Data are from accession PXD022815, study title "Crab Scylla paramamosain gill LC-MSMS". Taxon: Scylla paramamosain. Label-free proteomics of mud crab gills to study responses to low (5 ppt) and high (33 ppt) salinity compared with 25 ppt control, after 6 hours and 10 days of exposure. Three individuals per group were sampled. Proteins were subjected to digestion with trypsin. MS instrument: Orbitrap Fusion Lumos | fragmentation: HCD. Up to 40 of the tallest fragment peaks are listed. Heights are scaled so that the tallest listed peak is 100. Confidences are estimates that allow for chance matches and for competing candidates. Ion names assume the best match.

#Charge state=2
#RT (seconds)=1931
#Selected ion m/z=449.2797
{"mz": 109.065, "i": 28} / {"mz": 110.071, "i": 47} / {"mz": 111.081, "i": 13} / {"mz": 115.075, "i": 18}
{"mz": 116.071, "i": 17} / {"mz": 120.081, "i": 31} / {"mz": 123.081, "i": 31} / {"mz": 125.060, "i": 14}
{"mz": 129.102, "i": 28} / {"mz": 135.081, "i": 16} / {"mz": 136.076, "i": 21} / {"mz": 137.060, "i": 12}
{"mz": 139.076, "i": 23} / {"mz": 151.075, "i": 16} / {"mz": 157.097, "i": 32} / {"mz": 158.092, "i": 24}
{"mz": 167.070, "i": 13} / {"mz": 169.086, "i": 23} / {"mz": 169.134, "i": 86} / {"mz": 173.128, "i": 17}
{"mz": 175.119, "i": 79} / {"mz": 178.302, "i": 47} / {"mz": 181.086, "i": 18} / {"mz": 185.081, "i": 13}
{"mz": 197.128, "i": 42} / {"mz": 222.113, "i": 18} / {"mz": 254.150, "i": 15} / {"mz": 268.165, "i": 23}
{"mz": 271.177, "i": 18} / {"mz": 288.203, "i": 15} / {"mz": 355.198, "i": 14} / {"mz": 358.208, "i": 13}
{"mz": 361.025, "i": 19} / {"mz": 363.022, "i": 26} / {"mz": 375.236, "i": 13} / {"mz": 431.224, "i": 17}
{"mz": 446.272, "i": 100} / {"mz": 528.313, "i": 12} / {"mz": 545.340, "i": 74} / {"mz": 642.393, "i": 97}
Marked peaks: y(1)+ (175.119), y(2)+ (288.203), y(3)+ (375.236), y(4)+ (446.272), y(5)+ (545.340), y(6)+ (642.393), b(2)+ (157.097), y(1)-NH3+ (158.092), y(2)-NH3+ (271.177), y(3)-NH3+ (358.208), y(5)-NH3+ (528.313), a(2)+ (129.102), int. VP-CO (169.134), int. VP (197.128), int. GVP (254.150), int. PVA (268.165), int. PVAS (355.198)
Sequence: VGVPVASLR
Match confidence: 99%
Modifications: none | Molecular formula: C40H72N12O11 | Mass error: +0.6 ppm | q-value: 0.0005 | Organism: Scylla paramamosain | Observed mass: 896.545 Da | Order taken from the database: V1-G2